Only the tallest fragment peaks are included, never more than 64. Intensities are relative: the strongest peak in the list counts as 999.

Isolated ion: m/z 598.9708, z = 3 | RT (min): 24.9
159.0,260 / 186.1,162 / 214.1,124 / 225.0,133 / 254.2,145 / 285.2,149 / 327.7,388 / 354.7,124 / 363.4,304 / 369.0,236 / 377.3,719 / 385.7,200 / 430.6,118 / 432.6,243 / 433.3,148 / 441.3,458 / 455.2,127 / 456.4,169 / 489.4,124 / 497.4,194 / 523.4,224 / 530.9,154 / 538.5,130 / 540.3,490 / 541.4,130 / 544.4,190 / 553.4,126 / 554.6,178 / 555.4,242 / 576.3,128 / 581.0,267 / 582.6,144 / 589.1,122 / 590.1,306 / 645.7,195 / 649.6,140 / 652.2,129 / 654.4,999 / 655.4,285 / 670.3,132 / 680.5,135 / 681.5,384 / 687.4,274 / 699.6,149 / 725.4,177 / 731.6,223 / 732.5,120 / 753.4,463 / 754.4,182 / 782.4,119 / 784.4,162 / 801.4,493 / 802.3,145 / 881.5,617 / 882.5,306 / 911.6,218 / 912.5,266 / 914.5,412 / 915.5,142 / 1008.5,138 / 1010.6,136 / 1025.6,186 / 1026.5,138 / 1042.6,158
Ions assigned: 214.1 y(2)-H2O; 254.2 b(2); 327.7 b(6)^2; 377.3 b(7)^2; 441.3 b(8)^2; 540.3 y(5) or b(5); 654.4 b(6); 655.4 b(6) 13C; 687.4 y(6); 725.4 a(7); 753.4 b(7); 754.4 b(7) 13C; 782.4 b(14)^2; 784.4 y(7)-NH3; 801.4 y(7); 802.3 y(7) 13C; 881.5 b(8); 882.5 b(8) 13C; 914.5 y(8); 915.5 y(8) 13C; 1042.6 y(9)
Best match: RPTGQNVQINFGNHVN [almost certain, 99%]
Formula: C76H119N27O24; Calculated mass: 1793.8921 Da; Mass error: -0.9 ppm; Share of listed intensity explained: 48%; Backbone bonds with an ion: 7 of 15; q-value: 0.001; Source protein: Endo-1,4-beta-xylanase (Ccel_1866, B8I371); Protein positions: 163-178; Species: Ruminiclostridium cellulolyticum; Measured neutral mass: 1793.891 Da; Cleavage: one end was not made by the enzyme; Residues whose order the peaks leave open: R1-P2, T3-N6, F11-H14, V15-N16

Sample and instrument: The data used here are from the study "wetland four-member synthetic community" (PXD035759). The enzyme used for digestion was trypsin. Fragmentation was carried out by HCD, with LTQ Orbitrap Elite as the instrument. Low-resolution MS/MS; allow 0.5 m/z on fragment masses.